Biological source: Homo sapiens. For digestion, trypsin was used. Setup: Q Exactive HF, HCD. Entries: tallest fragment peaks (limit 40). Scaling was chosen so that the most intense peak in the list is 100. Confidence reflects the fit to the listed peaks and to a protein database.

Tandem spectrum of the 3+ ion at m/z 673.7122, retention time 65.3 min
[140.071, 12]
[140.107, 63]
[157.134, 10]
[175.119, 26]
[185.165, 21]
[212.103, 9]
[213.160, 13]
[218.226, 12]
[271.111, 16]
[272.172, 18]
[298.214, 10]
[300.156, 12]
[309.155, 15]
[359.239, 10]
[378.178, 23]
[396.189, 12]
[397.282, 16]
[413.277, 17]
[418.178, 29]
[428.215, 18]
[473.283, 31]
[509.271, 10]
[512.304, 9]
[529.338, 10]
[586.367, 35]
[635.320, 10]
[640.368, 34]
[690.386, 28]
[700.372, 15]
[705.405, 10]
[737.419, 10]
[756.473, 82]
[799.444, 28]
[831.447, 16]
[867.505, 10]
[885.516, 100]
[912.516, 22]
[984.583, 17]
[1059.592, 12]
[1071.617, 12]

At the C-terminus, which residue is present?
R = arginine.

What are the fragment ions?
[(175.12, "y1"), (359.24, "y3"), (473.28, "y4"), (586.37, "y5"), (756.47, "y7"), (885.52, "y8"), (984.58, "y9"), (1071.62, "y10"), (690.39, "y13^2"), (213.16, "b2"), (397.28, "b3"), (512.30, "b4"), (640.37, "b5"), (737.42, "b6"), (867.51, "y8-18"), (509.27, "b9-18^2"), (185.17, "a2"), (212.10, "PN internal"), (298.21, "LK[+56.0262] internal"), (300.16, "K[+56.0262]D internal"), (309.16, "PPN internal"), (396.19, "PPNS internal"), (428.22, "K[+56.0262]DQ internal")]

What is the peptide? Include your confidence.
VLK[+56.0262]DQPPNSVEGLLNALR (0.90)

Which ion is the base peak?
m/z 885.516 is labelled y8, which refers to the last 8 residues (EGLLNALR), charge 1+.

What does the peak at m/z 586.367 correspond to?
The peak at m/z 586.367 comes from y5, that is, the last 5 residues (LNALR), charge 1+.